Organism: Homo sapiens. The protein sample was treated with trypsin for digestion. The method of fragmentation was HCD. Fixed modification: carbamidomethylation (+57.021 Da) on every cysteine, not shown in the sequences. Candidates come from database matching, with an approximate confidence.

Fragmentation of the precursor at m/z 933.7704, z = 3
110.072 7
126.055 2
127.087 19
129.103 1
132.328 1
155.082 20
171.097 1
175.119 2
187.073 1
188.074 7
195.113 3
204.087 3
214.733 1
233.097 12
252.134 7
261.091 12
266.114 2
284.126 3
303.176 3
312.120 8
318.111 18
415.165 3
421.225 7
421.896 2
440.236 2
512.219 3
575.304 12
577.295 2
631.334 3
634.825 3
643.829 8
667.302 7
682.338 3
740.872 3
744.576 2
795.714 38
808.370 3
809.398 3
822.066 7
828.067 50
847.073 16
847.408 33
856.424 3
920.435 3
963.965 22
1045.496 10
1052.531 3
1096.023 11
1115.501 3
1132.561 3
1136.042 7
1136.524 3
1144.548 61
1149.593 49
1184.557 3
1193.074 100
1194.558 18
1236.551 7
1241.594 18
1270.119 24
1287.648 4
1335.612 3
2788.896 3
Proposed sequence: MEGPPPTYSEVMGHHPGASFLHHQR 0.99
Modifications: none; Chemical formula: C123H179N37O35S2; Calculated mass: 2798.2806 Da; Intensity explained: 79%; Bonds covered: 16 of 24; Protein match: Low-density lipoprotein receptor class A domain-containing protein 4 (LDLRAD4, O15165); Protein positions: 248-272; Observed mass: 2798.289 Da; Order not shown by the fragments: M1-E2, E10-M12, G13-H14, G17-L21
Marked peaks: {"immonium H": 110.072, "int(GP-CO)": 127.087, "int(GP)": 155.082, "y1": 175.119, "int(EG)": 187.073, "int(PP)": 195.113, "a2": 233.097, "int(GPP)": 252.134, "b2": 261.091, "int(EGP-H2O)": 266.114, "int(EGP)": 284.126, "y2": 303.176, "b3": 318.111, "b4": 415.165, "y3": 440.236, "b5": 512.219, "y10 2+": 575.304, "y4": 577.295, "y11-H2O 2+": 634.825, "y11 2+": 643.829, "y13 2+": 740.872, "y22 3+": 828.067, "y23 3+": 847.073, "y15-NH3 2+": 847.408, "y16 2+": 920.435, "y17 2+": 963.965, "y18 2+": 1045.496, "y9": 1052.531, "y19 2+": 1096.023, "y10-NH3": 1132.561, "y20-NH3 2+": 1136.042, "y20 2+": 1144.548, "y10": 1149.593, "y21-NH3 2+": 1184.557, "y21 2+": 1193.074, "y22 2+": 1241.594, "y23 2+": 1270.119}